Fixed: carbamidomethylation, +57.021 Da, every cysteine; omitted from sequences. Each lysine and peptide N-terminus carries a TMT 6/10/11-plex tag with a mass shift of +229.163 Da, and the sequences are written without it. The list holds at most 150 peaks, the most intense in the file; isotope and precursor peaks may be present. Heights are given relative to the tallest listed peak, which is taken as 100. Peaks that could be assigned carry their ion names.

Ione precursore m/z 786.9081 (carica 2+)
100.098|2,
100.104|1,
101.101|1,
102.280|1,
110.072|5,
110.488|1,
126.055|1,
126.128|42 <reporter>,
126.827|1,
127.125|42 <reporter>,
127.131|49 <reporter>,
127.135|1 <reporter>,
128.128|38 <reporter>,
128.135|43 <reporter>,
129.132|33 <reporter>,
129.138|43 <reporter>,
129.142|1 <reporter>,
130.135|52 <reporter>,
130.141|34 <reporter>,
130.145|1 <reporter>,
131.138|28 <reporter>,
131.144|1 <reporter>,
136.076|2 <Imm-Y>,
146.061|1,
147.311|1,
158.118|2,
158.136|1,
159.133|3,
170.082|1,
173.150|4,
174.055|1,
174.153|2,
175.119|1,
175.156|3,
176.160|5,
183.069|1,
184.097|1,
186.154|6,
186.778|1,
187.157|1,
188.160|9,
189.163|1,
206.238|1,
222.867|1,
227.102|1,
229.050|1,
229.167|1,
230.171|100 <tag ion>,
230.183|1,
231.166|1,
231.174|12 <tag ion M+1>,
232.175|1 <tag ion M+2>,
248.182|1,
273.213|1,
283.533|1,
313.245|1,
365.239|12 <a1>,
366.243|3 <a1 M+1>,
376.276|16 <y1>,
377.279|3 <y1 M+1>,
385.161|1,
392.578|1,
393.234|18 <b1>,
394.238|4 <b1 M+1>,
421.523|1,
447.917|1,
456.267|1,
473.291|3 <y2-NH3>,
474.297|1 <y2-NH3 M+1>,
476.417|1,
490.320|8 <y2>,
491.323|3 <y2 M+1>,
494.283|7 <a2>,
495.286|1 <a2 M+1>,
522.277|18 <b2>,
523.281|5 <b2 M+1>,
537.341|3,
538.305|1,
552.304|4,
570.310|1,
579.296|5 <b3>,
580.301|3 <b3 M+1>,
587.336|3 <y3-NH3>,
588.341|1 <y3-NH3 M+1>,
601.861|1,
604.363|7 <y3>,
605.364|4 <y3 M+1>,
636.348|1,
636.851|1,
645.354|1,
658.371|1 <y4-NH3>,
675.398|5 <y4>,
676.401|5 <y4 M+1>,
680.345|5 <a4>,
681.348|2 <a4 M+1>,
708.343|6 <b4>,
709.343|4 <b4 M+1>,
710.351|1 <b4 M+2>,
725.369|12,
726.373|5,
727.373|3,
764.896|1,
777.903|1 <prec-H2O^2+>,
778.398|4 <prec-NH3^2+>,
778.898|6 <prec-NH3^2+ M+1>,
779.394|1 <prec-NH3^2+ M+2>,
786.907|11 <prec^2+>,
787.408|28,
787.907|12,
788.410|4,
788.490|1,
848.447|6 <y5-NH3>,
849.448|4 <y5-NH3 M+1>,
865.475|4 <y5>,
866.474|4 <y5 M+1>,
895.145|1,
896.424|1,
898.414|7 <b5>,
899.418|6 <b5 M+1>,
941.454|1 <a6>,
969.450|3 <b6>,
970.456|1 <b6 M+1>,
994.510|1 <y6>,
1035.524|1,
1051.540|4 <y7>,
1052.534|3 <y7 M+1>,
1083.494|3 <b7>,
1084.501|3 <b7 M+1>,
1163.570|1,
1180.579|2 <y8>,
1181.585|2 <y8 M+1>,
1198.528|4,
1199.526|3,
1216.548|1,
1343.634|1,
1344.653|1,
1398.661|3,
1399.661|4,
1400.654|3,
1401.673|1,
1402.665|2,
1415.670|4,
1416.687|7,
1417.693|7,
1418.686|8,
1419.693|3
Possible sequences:
* YEGEW[+3.9949]ANNK | 0.90
Modifications: oxidation to kynurenine on W5 | Chemical formula: C64[13C]8H107N15[15N]2O22 | Precursor error: +2.0 ppm | Organism: Mus musculus | Measured neutral mass: 1571.802 Da | Order not fixed by the main ion series: none

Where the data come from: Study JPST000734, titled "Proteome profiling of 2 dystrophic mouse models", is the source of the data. The sample analysed here came from Mus musculus. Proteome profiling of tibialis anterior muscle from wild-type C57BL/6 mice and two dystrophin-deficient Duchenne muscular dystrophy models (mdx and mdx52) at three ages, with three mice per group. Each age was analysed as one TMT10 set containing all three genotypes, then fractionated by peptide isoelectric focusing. The sample: strain: C57BL/6 background; material: tibialis anterior muscle; health: mixed: healthy and Duchenne muscular dystrophy models; time: 80 weeks of age; multiplexed genotypes: wild type, mdx, mdx52 (3 mice each); fraction: IEF fraction 49. Cleaved with trypsin. Spectra from Q Exactive, fragmentation method HCD.